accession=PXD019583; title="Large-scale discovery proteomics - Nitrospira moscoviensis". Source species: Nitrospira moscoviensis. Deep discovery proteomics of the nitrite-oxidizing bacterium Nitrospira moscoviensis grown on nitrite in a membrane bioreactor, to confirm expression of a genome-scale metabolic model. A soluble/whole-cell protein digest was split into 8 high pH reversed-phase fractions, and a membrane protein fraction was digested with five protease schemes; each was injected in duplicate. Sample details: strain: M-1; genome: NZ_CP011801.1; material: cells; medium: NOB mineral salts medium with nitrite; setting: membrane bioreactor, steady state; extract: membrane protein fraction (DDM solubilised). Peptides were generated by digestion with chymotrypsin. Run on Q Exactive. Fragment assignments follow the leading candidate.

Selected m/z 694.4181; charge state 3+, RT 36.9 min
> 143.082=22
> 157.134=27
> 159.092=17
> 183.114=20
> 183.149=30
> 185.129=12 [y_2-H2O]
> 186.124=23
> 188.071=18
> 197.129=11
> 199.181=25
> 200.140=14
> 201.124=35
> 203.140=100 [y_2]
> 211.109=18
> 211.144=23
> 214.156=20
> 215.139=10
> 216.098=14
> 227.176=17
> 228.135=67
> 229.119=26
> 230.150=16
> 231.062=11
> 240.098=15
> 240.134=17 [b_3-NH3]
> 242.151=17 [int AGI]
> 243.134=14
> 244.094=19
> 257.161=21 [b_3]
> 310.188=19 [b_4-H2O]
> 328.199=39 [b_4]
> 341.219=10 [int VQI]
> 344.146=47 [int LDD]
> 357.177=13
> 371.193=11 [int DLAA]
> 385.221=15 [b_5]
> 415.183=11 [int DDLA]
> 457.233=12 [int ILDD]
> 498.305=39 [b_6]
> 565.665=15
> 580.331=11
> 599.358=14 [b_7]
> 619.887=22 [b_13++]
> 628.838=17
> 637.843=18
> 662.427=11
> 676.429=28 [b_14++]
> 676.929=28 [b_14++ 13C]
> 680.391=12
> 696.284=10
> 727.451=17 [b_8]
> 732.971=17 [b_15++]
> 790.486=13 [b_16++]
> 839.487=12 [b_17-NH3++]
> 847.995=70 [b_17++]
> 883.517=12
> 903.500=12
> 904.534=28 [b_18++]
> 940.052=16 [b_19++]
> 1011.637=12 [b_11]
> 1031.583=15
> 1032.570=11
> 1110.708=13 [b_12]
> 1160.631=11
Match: AGKAGITKKGVVQILDDLAAL, probability 0.99
PTMs: none
Chemical formula: C93H165N25O28
Calculated mass: 2080.2256 Da
Cleavages seen: 15 of 20
Precursor neutral mass: 2080.232 Da
Residues the ladder does not order: A1-K3, K9-V11, A20-L21